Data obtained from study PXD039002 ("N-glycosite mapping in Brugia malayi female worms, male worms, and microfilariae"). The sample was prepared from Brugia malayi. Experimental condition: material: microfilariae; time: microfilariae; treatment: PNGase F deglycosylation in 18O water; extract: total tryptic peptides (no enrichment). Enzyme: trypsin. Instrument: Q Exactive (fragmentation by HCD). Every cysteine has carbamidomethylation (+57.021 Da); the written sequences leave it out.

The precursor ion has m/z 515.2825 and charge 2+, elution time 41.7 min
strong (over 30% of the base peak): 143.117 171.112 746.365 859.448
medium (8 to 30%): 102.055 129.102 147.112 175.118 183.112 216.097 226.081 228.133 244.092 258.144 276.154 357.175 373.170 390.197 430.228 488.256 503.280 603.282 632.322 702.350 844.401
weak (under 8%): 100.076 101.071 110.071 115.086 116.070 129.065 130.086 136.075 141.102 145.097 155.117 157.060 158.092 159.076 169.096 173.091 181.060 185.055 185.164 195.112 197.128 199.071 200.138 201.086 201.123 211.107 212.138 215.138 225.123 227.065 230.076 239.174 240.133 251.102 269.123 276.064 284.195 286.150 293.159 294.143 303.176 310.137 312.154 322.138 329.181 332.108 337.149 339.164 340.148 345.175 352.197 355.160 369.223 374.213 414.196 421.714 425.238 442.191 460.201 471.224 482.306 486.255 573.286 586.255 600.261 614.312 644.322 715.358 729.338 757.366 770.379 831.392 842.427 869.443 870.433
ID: AVINELNEK - 99%
Modifications: none | Elemental formula: C44H76N12O16 | Theoretical neutral mass: 1028.5502 Da | Protein's organism: Brugia malayi | Observed mass: 1028.550 Da | Order not shown by the fragments: A1-V2
Peak identities: y1 = 147.112, y2 = 276.154, y3 = 390.197, y4 = 503.280, y5 = 632.322, y6 = 746.365, y7 = 859.448, y7 2+ = 430.228, b2 = 171.112, b3 = 284.195, y1-H2O = 129.102, y1-NH3 = 130.086, y2-H2O = 258.144, y3-NH3 = 373.170, y4-NH3 = 486.255, y5-H2O = 614.312, y6-NH3 = 729.338, y7-NH3 = 842.427, y7-NH3 2+ = 421.714, a2 = 143.117, internal IN-CO = 200.138, internal NE-CO = 216.097, internal NE-H2O = 226.081, internal IN = 228.133, internal NE = 244.092, internal INE-H2O = 339.164, internal INE = 357.175, Imm-E = 102.055
Likely co-fragmented peptide: KTDDIAAEVDNAQR/3 at m/z 515.92, with y1 = 175.118, y2 = 303.176, b3 = 345.175, y3 = 374.213, b4 = 460.201, y4 = 488.256, b5 = 573.286, y5 = 603.282, b6 = 644.322, y6 = 702.350, b7 = 715.358, y7 = 831.392, b8 = 844.401